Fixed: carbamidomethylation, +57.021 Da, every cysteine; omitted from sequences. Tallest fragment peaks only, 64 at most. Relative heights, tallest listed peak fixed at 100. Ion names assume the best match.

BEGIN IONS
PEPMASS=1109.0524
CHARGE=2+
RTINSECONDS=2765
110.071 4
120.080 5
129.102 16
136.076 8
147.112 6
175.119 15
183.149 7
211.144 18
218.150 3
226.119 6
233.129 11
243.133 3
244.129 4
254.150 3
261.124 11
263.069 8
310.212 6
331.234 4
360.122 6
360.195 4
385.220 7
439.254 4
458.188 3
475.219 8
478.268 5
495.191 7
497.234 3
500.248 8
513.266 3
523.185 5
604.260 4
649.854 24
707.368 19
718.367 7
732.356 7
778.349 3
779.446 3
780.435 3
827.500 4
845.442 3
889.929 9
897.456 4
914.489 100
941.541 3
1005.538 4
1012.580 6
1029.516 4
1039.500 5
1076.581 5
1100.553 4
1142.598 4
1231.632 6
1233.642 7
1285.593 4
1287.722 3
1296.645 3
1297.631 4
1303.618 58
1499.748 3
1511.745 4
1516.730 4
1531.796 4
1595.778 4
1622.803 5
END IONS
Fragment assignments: 136.076 -> imm(Y), 175.119 -> y1, 183.149 -> a2, 211.144 -> b2, 254.150 -> internal PVG, 310.212 -> b3, 385.220 -> internal DRI, 439.254 -> b4, 500.248 -> internal DDRI, 649.854 -> y12^2, 707.368 -> y13^2, 718.367 -> y7, 889.929 -> y16^2, 897.456 -> y9-NH3, 914.489 -> y9, 1029.516 -> y10, 1039.500 -> y19^2, 1142.598 -> y11, 1303.618 -> b11, 1499.748 -> b13
Leading candidate: (+26)-IAVESYDDRIDPVGACVGVR, 0.90
Mods: an acetaldehyde adduct on the N-terminus
Calculated monoisotopic mass: 2216.0896 Da
Error: +0.3 ppm
Matched intensity: 58%
Backbone bonds with an ion: 11 of 19
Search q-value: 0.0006
Measured neutral mass: 2216.090 Da
Stretches of unproven order: S5-D7, P12-V13, G14-V19

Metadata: Sample organism: Prevotella intermedia ATCC 25611 = DSM 20706. The sample: strain: ATCC 25611; medium: brain-heart infusion and tryptic soy broth with hemin, vitamin K and cysteine; time: 24 h growth. enzyme=trypsin. Instrument used: Orbitrap Fusion Lumos.